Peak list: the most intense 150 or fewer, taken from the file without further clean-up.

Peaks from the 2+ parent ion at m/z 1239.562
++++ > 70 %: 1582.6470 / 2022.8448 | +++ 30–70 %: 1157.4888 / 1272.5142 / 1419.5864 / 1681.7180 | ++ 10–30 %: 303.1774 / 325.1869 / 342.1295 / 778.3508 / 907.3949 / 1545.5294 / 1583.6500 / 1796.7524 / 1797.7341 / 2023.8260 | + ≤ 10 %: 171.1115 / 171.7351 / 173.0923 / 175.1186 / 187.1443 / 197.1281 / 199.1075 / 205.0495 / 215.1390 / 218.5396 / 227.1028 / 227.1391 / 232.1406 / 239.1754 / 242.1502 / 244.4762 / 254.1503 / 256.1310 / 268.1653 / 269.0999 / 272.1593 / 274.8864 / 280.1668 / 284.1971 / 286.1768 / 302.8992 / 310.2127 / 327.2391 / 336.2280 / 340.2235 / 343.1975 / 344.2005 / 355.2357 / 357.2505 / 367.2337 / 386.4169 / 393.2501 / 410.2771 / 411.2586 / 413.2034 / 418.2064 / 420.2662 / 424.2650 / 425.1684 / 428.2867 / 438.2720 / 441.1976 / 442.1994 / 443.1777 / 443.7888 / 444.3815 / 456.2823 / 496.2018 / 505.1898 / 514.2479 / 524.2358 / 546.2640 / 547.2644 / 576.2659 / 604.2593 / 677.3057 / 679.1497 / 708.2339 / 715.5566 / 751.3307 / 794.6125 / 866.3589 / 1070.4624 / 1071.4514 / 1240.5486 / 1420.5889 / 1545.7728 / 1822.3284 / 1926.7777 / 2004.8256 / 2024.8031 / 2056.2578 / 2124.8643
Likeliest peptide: LGLATPEDVYFDSYETMQDAGR - very high, 99%
Chemical formula: C108H160N26O39S
Explained intensity: 76%
Cleavages seen: 19 of 21
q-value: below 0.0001
Measured neutral mass: 2477.109 Da
Order not shown by the fragments: L1-G2, P6-E7
Matched peaks:
| m/z | ion |
|---|---|
| 2022.84 | y17 |
| 1582.65 | y13 |
| 1157.49 | y10 |
| 1419.59 | y12 |
| 1272.51 | y11 |
| 1681.72 | y14 |
| 342.13 | internal-PED |
| 303.18 | y3 |
| 778.35 | y7 |
| 1583.65 | y13 isotope |
| 907.39 | y8 |
| 1796.75 | y15 |
| 343.20 | internal-GLAT |
| 441.20 | internal-PEDV |
| 1070.46 | y9 |
| 284.20 | b3 |
| 438.27 | b5-18 |
| 677.31 | y6 |
| 2004.83 | y17-18 |
| 227.10 | internal-PE |
| 171.11 | b2 |
| 428.29 | a5 |
| 456.28 | b5 |
| 242.15 | internal-GLA |
| 443.18 | internal-TPED |
| 546.26 | y5 |
| 355.24 | b4 |
| 199.11 | internal-TP |
| 604.26 | internal-PEDVY |
| 268.17 | internal-LAT-18 |
| 418.21 | y4 |
| 232.14 | y2 |
| 175.12 | y1 |
| 173.09 | internal-AT |
| 327.24 | a4 |
| 751.33 | internal-PEDVYF |
| 286.18 | internal-LAT |
| 547.26 | y5 isotope |
| 344.20 | internal-GLAT isotope |
| 1420.59 | y12 isotope |
| 442.20 | internal-PEDV isotope |

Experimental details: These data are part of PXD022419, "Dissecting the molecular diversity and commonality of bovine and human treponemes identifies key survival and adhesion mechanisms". Experimental condition: organism: Treponema phagedenis; material: cell pellet. Digestion protease: trypsin. The measurements were made on Q Exactive.